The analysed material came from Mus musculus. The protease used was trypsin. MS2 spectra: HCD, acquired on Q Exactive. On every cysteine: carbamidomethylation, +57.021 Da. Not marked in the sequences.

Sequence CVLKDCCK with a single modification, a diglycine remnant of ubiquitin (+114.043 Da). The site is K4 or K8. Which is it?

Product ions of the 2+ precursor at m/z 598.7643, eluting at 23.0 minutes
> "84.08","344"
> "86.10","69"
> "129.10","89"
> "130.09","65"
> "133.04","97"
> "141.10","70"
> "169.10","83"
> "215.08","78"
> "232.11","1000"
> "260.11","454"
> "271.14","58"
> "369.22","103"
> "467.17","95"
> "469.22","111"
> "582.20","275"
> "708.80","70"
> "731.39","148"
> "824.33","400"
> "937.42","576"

The observation of y3 at 467.17 and y4 at 582.20 is consistent with K4 and inconsistent with K8. K4 is the site: CVLK[+114.0429]DCCK.

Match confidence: very high, 99%
Peaks accounted for: 84.08 imm(K-NH3) | 86.10 imm(L/I) | 129.10 y1-H2O | 130.09 y1-NH3 | 133.04 a1 | 232.11 a2 | 260.11 b2 | 467.17 y3 | 469.22 y6++ | 582.20 y4 | 824.33 y5 | 937.42 y6